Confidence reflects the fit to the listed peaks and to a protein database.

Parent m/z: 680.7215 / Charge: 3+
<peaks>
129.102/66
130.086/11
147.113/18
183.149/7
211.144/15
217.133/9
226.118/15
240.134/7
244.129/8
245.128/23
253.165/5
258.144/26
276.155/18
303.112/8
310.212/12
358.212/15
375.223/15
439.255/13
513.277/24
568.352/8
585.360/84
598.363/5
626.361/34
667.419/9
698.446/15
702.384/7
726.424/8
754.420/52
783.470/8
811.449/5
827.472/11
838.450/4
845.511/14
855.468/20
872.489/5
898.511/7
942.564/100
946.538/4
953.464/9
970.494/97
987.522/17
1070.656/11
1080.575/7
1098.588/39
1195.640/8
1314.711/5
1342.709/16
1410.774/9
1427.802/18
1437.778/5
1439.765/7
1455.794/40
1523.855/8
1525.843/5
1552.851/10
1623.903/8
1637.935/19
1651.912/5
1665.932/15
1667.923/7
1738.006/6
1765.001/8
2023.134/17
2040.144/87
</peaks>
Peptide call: LRNELQTDKPFIPLVEK - almost certain
Mods: none
Formula: C93H154N24O27
Error: +0.6 ppm
Matched intensity: 87%
Backbone bonds with an ion: 13 of 16
Order not fixed by the main ion series: L1-E4
Interpreted peaks:
<peaks>
129.102/66 <y1-H2O>
130.086/11 <y1-NH3>
147.113/18 <y1>
183.149/7 <int IP-CO>
211.144/15 <int IP>
217.133/9 <int PF-CO>
226.118/15 <?>
240.134/7 <?>
244.129/8 <int DK>
245.128/23 <int PF>
253.165/5 <b2-NH3>
258.144/26 <y2-H2O>
276.155/18 <y2>
303.112/8 <?>
310.212/12 <int PLV>
358.212/15 <int PFI>
375.223/15 <y3>
439.255/13 <int PLVE>
513.277/24 <b4>
568.352/8 <int PFIPL>
585.360/84 <y5>
598.363/5 <a5>
626.361/34 <b5>
667.419/9 <int PFIPLV>
698.446/15 <y6>
702.384/7 <?>
726.424/8 <a6>
754.420/52 <b6>
783.470/8 <?>
811.449/5 <?>
827.472/11 <a7>
838.450/4 <?>
845.511/14 <y7>
855.468/20 <b7>
872.489/5 <?>
898.511/7 <?>
942.564/100 <y8>
946.538/4 <?>
953.464/9 <b8-NH3>
970.494/97 <b8>
987.522/17 <?>
1070.656/11 <y9>
1080.575/7 <b9-H2O>
1098.588/39 <b9>
1195.640/8 <b10>
1314.711/5 <a11>
1342.709/16 <b11>
1410.774/9 <?>
1427.802/18 <a12>
1437.778/5 <b12-H2O>
1439.765/7 <?>
1455.794/40 <b12>
1523.855/8 <?>
1525.843/5 <?>
1552.851/10 <b13>
1623.903/8 <?>
1637.935/19 <a14>
1651.912/5 <?>
1665.932/15 <b14>
1667.923/7 <?>
1738.006/6 <?>
1765.001/8 <b15>
2023.134/17 <?>
2040.144/87 <precursor>
</peaks>

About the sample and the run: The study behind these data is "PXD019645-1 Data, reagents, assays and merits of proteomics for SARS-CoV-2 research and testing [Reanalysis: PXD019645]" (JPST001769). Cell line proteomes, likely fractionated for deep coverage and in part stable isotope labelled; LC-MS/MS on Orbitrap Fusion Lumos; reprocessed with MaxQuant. Digestion: trypsin. Data were collected on Orbitrap Fusion Lumos.